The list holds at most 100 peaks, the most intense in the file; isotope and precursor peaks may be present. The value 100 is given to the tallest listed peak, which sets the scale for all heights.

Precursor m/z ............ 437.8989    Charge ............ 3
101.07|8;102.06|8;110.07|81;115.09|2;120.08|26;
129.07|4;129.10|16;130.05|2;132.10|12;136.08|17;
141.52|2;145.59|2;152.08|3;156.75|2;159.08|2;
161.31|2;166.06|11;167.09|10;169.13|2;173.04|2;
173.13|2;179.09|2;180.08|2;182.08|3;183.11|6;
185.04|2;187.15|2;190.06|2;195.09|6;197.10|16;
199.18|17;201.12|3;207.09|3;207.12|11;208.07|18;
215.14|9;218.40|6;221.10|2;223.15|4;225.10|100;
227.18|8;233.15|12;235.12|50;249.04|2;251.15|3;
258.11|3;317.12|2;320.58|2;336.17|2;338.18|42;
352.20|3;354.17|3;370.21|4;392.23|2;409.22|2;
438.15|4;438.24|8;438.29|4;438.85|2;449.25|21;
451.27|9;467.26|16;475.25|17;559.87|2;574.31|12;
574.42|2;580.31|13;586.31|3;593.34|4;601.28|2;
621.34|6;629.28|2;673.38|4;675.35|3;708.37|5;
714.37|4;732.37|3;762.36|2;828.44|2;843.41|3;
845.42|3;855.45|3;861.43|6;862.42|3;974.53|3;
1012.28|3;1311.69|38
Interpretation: SHILEQHPHTL
Assignment confidence: 99%
PTMs: none
Chemical formula: C58H90N18O17
Monoisotopic mass: 1310.6731 Da
Mass error: +1.3 ppm
Explained intensity: 62%
Bond coverage: 9 of 10
Species: Homo sapiens
Observed mass: 1310.675 Da
Interpreted peaks: 132.10 [y(1)+], 233.15 [y(2)+], 370.21 [y(3)+], 467.26 [y(4)+], 732.37 [y(6)+], 861.43 [y(7)+], 225.10 [b(2)+], 338.18 [b(3)+], 451.27 [b(4)+], 580.31 [b(5)+], 708.37 [b(6)+], 845.42 [b(7)+], 215.14 [y(2)-H2O+], 352.20 [y(3)-H2O+], 449.25 [y(4)-H2O+], 586.31 [y(5)-H2O+], 714.37 [y(6)-H2O+], 843.41 [y(7)-H2O+], 207.09 [b(2)-H2O+], 197.10 [a(2)+], 199.18 [internal IL-CO], 207.12 [internal HP-CO], 223.15 [internal HI-CO], 227.18 [internal IL], 235.12 [internal HP], 251.15 [internal HI], 258.11 [internal EQ], 336.17 [internal PHT], 101.07 [immonium Q], 102.06 [immonium E], 110.07 [immonium H]

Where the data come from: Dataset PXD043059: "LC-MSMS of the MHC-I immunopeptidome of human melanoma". The sample was taken from Homo sapiens. There was no protease digestion in this experiment. What were the spectra measured on? orbitrap.